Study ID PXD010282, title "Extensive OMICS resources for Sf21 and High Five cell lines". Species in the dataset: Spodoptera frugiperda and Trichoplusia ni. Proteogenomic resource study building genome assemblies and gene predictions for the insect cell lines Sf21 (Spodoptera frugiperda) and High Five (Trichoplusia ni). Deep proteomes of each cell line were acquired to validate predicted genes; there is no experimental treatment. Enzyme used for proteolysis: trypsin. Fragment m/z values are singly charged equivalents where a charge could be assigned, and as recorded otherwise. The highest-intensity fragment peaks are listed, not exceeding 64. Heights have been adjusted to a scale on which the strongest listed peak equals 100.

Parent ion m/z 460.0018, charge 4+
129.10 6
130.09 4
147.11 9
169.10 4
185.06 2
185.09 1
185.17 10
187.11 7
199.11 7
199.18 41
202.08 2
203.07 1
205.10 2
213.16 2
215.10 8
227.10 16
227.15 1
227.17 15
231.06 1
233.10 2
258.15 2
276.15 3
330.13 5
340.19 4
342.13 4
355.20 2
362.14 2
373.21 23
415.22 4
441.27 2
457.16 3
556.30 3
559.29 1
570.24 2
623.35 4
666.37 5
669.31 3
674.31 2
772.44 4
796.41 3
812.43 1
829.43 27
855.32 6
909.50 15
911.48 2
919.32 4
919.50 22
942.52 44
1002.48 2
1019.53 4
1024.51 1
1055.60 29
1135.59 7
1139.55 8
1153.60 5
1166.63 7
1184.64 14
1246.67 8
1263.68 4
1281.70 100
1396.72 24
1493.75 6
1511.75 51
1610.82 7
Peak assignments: 129.10: y1-H2O, 130.09: y1-NH3, 147.11: y1, 185.17: int(IV-CO), 187.11: y3(2+), 199.11: int(PE-CO), 199.18: a2, 203.07: int(DD-CO), 213.16: int(IV), 215.10: int(VD), 227.10: int(PE), 227.17: b2, 231.06: int(DD), 258.15: y2-H2O, 276.15: y2, 330.13: int(VDD), 340.19: int(PEI), 342.13: int(DPE), 355.20: y3-H2O, 373.21: y3, 415.22: y6(2+), 441.27: b4, 457.16: int(DDPE), 556.30: b5, 666.37: y5, 772.44: int(PEIIYR), 829.43: y6, 942.52: y7, 1055.60: y8, 1153.60: b10-H2O, 1166.63: y9-H2O, 1184.64: y9, 1263.68: y10-H2O, 1281.70: y10, 1396.72: y11, 1493.75: y12-H2O, 1511.75: y12, 1610.82: y13
Interpretation: IIVDDPEIIYRHPEK (99%)
Mods: none | Calculated mass: 1835.9781 Da | Explained intensity: 82% | Order taken from the database: R11-H12